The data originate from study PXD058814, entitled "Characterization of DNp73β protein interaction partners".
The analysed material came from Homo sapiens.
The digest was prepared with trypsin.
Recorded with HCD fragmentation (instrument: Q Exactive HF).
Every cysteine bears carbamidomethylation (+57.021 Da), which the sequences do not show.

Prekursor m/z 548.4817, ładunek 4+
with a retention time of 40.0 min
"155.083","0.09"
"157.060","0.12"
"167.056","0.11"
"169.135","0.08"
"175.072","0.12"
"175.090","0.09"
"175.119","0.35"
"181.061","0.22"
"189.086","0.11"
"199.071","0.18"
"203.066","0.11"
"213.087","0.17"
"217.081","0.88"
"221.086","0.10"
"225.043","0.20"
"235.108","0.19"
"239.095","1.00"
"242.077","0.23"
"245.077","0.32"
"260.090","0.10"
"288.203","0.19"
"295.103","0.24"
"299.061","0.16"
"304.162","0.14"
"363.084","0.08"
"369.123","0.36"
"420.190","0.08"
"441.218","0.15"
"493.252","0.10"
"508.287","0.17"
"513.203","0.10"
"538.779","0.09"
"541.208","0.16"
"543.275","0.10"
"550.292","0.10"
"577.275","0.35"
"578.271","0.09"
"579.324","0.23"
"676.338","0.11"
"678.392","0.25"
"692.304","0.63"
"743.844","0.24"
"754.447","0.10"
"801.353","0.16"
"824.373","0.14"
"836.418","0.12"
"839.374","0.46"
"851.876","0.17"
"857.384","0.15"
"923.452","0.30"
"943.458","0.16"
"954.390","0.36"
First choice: DEDETDGSEEVKETWHER
Chance of being right: 99%
Modifications: none
Molecular formula: C89H131N25O40
Calculated monoisotopic mass: 2189.8985 Da
Share of listed intensity explained: 29%
Backbone bonds with an ion: 9 of 17
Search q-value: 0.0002
Source protein: Protein phosphatase 1 regulatory subunit 12B (PPP1R12B, O60237)
Position in protein: 816-833
Taxon: Homo sapiens
Fragment annotation: 217.081: a2, 839.374: y6-H2O, 175.119: y1, 245.077: b2, 743.844: y12++, 851.876: y14++, 801.353: y13++, 857.384: y6, 441.218: y3, 304.162: y2, 493.252: y7++, 420.190: y6-H2O++